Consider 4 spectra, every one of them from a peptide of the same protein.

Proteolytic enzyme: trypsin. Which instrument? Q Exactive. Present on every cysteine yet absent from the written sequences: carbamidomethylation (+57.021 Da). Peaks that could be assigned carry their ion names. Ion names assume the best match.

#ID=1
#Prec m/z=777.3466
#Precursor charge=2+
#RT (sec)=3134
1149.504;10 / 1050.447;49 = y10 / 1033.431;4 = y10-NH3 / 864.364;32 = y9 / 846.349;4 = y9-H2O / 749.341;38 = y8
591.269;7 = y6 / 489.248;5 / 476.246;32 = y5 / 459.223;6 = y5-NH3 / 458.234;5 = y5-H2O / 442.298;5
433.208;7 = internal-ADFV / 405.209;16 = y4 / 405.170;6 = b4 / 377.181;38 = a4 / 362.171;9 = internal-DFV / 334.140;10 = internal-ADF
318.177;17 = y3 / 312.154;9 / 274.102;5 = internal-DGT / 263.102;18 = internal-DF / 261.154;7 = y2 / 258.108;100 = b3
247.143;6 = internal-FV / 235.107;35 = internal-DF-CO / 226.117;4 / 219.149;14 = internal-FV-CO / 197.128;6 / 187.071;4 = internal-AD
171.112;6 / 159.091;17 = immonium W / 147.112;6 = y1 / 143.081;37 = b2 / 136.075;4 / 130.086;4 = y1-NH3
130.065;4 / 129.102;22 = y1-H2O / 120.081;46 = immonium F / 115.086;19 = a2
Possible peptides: {"AADFVWDGTDASGNK": "99%"}

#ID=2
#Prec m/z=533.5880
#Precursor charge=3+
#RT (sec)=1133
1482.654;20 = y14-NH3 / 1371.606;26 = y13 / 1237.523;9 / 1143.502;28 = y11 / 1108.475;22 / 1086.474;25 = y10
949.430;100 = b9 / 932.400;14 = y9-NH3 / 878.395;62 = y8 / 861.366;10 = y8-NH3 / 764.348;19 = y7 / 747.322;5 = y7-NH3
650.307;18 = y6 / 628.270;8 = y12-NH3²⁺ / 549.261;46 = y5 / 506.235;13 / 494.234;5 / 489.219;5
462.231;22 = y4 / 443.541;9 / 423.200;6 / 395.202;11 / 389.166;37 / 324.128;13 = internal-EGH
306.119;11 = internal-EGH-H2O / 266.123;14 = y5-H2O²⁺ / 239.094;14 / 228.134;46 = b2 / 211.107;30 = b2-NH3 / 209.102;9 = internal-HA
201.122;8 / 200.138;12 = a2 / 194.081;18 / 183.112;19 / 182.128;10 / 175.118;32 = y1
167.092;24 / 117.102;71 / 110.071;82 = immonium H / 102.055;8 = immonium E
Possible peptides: {"VQVEGHANNTSGTER": "99%"}

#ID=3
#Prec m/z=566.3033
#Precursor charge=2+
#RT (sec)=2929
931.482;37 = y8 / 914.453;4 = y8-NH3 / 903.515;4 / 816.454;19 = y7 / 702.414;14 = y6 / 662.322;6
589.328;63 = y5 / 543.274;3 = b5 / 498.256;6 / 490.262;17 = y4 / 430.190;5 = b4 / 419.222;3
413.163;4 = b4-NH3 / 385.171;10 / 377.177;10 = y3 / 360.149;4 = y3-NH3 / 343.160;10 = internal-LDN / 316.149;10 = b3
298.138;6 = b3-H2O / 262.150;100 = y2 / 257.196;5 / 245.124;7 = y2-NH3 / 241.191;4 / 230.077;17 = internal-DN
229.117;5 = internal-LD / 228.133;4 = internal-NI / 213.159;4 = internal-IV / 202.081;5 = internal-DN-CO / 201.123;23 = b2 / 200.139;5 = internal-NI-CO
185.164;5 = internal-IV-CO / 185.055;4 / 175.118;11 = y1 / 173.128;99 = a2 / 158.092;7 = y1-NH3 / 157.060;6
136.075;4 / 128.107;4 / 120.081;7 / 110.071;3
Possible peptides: {"SLDNIVIDSR": "99%"}

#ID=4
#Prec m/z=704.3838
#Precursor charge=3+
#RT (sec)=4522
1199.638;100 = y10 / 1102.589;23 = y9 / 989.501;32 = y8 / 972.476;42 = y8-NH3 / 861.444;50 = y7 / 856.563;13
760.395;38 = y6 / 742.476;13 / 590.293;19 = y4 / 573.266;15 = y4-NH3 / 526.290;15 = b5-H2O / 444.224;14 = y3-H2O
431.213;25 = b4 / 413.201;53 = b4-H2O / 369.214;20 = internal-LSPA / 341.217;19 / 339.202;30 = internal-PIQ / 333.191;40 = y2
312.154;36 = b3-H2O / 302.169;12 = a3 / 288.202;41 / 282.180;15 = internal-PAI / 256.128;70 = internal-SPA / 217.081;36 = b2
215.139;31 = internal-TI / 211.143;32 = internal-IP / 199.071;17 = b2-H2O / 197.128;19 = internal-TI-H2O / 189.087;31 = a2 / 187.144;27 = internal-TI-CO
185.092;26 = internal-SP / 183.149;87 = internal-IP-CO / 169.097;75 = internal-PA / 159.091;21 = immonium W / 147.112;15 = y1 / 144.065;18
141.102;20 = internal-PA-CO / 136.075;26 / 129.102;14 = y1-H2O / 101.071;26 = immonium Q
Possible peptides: {"DTITLSPAIPIQTGLQEWK": "99%"}

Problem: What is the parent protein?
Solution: OmpA-like domain-containing protein (HMPREF9195_00885, A0AA87NSX2, Treponema medium).

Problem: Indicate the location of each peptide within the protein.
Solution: DTITLSPAIPIQTGLQEWK (601-619), AADFVWDGTDASGNK (962-976), SLDNIVIDSR (999-1008), VQVEGHANNTSGTER (1283-1297).

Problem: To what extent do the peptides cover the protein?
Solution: The sequence coverage is 59 of 1360 residues, equal to 4%.